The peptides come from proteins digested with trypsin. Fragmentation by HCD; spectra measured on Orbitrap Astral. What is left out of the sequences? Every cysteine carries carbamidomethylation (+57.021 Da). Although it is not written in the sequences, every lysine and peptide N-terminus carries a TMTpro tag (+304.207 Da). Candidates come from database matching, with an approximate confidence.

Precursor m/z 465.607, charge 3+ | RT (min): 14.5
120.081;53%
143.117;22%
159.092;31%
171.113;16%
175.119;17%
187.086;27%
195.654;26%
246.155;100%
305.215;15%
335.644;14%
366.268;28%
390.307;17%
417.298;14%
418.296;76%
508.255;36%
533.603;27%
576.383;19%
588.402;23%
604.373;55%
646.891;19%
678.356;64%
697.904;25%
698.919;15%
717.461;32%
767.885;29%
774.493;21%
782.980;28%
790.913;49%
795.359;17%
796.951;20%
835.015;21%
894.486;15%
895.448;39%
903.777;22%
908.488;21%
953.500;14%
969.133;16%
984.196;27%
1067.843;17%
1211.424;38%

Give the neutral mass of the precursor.
1393.799 Da, where the mass equals 3 times (m/z − 1.00728).

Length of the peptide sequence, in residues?
9 residues.

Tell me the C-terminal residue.
R (arginine).

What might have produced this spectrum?
IWLGLFDAR
How sure: very strong

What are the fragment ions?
{"F immonium": 120.08, "LG-CO internal": 143.12, "W immonium": 159.09, "LG internal": 171.11, "y1": 175.12, "y2": 246.16, "tag ion": 305.22, "a1": 390.31, "b1": 418.30, "y4": 508.26, "a2": 576.38, "b2": 604.37, "y6": 678.36, "precursor++": 697.90, "b3": 717.46, "b4": 774.49}

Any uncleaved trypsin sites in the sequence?
No site was missed.